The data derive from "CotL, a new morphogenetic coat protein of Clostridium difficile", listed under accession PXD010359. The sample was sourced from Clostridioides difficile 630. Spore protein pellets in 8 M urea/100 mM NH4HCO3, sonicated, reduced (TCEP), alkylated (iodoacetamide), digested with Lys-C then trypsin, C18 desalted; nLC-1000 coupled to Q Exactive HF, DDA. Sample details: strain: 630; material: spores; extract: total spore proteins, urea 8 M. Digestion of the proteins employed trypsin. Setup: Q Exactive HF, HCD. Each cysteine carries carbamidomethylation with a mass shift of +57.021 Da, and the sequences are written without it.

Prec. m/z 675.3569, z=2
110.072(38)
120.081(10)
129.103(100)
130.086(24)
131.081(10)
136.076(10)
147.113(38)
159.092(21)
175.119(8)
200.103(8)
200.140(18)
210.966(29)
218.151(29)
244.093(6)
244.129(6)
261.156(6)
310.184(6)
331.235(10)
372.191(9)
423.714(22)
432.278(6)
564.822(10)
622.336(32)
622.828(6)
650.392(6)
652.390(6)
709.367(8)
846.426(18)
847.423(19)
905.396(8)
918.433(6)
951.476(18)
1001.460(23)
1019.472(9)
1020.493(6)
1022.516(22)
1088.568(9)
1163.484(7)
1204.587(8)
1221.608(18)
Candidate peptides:
1. KAQAGEDFATLAK | 99%
Elemental formula: C59H96N16O20 | Monoisotopic mass: 1348.6987 Da | Explained intensity: 54% | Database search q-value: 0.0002 | From protein: peptidylprolyl isomerase (prsA, Q185D5) | Location: 265-277 | Species: Clostridioides difficile | Residues whose order the peaks leave open: G5-D7, F8-A9
Ion assignments: 147.11 (y1), 218.15 (y2), 331.24 (y3), 432.28 (y4), 650.39 (y6), 951.48 (y9), 1022.52 (y10), 1221.61 (y12), 200.14 (b2), 918.43 (b9), 1019.47 (b10), 129.10 (y1-H2O), 130.09 (y1-NH3), 1204.59 (y12-NH3), 310.18 (b3-H2O), 1001.46 (b10-H2O), 120.08 (immonium F)